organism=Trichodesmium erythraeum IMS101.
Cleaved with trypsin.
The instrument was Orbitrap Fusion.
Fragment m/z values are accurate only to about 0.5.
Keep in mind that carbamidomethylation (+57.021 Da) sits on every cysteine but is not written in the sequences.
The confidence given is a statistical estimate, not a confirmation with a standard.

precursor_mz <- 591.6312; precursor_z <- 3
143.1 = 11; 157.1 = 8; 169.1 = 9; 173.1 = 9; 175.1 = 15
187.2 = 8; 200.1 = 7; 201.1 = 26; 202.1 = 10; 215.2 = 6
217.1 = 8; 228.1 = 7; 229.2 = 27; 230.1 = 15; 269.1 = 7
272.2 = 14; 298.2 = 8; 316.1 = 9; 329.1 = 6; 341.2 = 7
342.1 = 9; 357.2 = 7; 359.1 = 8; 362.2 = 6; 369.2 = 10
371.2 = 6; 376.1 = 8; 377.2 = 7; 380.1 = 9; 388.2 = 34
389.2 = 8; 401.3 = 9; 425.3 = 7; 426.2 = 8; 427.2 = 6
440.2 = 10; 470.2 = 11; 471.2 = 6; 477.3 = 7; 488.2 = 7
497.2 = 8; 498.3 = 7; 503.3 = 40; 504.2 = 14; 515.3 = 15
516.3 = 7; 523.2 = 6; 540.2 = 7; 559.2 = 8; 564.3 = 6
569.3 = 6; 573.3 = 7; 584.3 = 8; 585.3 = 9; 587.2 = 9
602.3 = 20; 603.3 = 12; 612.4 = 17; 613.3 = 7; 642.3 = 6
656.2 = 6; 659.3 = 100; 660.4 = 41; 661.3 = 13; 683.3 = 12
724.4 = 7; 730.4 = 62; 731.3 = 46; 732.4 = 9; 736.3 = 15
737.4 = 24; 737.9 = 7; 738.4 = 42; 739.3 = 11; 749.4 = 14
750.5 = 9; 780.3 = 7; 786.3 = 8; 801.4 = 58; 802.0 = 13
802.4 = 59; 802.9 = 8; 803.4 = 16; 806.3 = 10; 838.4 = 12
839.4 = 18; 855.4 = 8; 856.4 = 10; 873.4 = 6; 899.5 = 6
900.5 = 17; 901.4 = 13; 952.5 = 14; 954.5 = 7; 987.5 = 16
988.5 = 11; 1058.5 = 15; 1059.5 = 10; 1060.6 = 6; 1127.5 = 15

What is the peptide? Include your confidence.
GDVSEVQASVAAGVDNVR
Probability: 99%

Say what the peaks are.
175.1 y(1); 388.2 y(3); 503.3 y(4); 602.3 y(5); 659.3 y(6); 730.4 y(7); 801.4 y(8); 401.3 y(8) 2+; 900.5 y(9); 987.5 y(10); 1058.5 y(11); 173.1 b(2); 272.2 b(3); 359.1 b(4); 488.2 b(5); 587.2 b(6); 786.3 b(8); 873.4 b(9); 157.1 y(1)-H2O; 371.2 y(3)-NH3; 584.3 y(5)-H2O; 642.3 y(6)-NH3; 341.2 b(4)-H2O; 470.2 b(5)-H2O; 569.3 b(6)-H2O; 855.4 b(9)-H2O; 954.5 b(10)-H2O; 559.2 a(6); 389.2 y(3) iso1; 504.2 y(4) iso1; 660.4 y(6) iso1; 988.5 y(10) iso1; 1059.5 y(11) iso1

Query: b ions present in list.
b2, b3, b4, b5, b6, b8 and b9.